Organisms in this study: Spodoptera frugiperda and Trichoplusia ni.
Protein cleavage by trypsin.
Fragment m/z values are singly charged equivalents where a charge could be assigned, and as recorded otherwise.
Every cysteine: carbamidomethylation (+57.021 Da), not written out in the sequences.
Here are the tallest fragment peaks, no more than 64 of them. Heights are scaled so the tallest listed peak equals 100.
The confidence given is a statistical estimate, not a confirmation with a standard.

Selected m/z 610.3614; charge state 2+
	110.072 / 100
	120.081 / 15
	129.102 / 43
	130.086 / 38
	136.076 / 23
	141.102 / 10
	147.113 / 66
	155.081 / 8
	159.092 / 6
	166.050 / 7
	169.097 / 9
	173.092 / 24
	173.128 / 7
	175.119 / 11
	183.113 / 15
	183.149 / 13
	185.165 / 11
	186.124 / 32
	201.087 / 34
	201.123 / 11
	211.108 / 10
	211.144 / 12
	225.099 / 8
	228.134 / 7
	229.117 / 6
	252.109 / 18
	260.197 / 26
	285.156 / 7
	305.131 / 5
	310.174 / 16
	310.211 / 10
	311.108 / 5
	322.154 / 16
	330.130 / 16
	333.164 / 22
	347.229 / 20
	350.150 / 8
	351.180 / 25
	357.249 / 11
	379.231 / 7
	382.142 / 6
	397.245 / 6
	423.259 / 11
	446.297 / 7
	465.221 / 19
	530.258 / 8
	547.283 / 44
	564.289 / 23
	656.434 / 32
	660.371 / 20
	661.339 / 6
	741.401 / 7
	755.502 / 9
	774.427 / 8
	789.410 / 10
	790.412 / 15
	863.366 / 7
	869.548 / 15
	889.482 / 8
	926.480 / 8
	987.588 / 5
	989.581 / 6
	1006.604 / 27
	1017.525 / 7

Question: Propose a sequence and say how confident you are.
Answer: NVHNVPLVSIK - very high

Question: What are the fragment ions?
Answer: imm H = 110.07 | y1 = 147.11 | y1-H2O = 129.10 | y1-NH3 = 130.09 | y6 = 656.43 | a2 = 186.12 | y9 = 1006.60 | y2 = 260.20 | b3 = 351.18 | b5 = 564.29 | b3-H2O = 333.16 | y3 = 347.23 | b4 = 465.22 | int(HN) = 252.11 | int(SI-H2O) = 183.11 | y8 = 869.55 | int(PL-CO) = 183.15 | int(PL) = 211.14 | int(SI) = 201.12 | int(VPL) = 310.21 | y7 = 755.50 | b7 = 774.43 | int(SI-CO) = 173.13 | y4 = 446.30 | b6 = 661.34 | int(PLVS) = 397.25 | y9-NH3 = 989.58

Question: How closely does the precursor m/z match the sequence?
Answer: The mass error is -0.2 ppm, as the calculated m/z is 610.3615.

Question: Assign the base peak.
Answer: m/z: 110.072 | Ion: imm H | Description: the immonium ion of histidine

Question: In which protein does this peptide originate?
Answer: SFRICE_021208 (SFRICE_021208, A0A2H1VCT1, Spodoptera frugiperda), residues 120 to 130 (other genes whose proteins hold it: 1).

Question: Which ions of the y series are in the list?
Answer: y1, y2, y3, y4, y6, y7, y8 and y9.